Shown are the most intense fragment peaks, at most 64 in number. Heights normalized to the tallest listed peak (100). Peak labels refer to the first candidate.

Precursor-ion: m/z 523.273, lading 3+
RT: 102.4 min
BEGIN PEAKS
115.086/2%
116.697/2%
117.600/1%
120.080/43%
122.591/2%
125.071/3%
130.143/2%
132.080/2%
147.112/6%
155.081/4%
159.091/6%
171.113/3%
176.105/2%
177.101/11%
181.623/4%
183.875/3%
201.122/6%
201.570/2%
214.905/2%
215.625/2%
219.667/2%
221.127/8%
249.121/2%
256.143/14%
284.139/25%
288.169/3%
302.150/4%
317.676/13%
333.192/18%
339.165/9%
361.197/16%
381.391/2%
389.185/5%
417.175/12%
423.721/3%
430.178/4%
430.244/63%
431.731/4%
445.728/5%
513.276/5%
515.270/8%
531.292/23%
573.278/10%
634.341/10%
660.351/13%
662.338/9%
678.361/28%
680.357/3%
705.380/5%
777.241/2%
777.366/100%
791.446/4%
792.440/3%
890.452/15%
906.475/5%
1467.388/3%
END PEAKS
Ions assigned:
* 120.080 = imm. F
* 147.112 = y1
* 155.081 = internal-PG
* 159.091 = imm. W
* 177.101 = a2
* 215.625 = y3 2+
* 221.127 = internal-FT-CO
* 249.121 = internal-FT
* 256.143 = internal-PW-CO
* 284.139 = internal-PW
* 302.150 = internal-PGF
* 333.192 = y2
* 361.197 = b3
* 389.185 = b7 2+
* 417.175 = internal-PGFD
* 430.244 = y3
* 445.728 = b8 2+
* 513.276 = y4-H2O
* 515.270 = b5
* 531.292 = y4
* 634.341 = a6
* 660.351 = y5-H2O
* 662.338 = b6
* 678.361 = y5
* 777.366 = b7
* 791.446 = y6
* 890.452 = b8
* 906.475 = y7
First choice: GFRPGFDIFTPWK (high, 99%)
Elemental formula: C78H106N18O17
Intensity explained: 82%
Bond coverage: 9 of 12
Species: Arabidopsis thaliana
Observed mass: 1566.797 Da
Cleavage: one end was not made by the enzyme
Order taken from the database: G1-R3, P4-G5

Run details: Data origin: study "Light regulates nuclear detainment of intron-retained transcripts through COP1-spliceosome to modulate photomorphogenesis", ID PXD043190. Species of origin: Arabidopsis thaliana. Sample details: genotype: DCS2 overexpression (YFP tag); treatment: immunoprecipitation bait DCS2 (YFP tag). Proteins were cut into peptides with trypsin. Fragmentation: HCD; instrument: Orbitrap Fusion.